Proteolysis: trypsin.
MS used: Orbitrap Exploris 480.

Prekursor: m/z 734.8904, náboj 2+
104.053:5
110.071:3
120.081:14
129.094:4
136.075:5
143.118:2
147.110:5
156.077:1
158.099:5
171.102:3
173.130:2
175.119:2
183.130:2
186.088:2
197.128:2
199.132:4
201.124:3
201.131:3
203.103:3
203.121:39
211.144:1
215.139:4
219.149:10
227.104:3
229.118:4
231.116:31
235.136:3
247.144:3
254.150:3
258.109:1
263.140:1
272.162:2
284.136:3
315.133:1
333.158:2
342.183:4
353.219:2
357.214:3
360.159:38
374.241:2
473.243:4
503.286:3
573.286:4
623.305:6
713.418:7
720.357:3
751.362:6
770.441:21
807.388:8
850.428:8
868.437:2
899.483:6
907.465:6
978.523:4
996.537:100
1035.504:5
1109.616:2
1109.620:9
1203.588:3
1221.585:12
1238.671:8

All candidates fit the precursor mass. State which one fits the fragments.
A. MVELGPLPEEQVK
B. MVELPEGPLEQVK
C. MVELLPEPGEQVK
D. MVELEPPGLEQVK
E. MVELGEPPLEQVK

Candidate B.

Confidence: 99%
Peak identities: 104.053 -> imm M; 201.124 -> internal-VE-28; 203.121 -> a2; 211.144 -> internal-LP; 227.104 -> internal-PE; 229.118 -> internal-VE; 231.116 -> b2; 258.109 -> internal-EQ; 357.214 -> y6^2; 360.159 -> b3; 374.241 -> y3; 473.243 -> b4; 503.286 -> y4; 623.305 -> internal-PEGPLE; 713.418 -> y6; 770.441 -> y7; 899.483 -> y8; 978.523 -> y9-18; 996.537 -> y9; 1109.620 -> y10; 1238.671 -> y11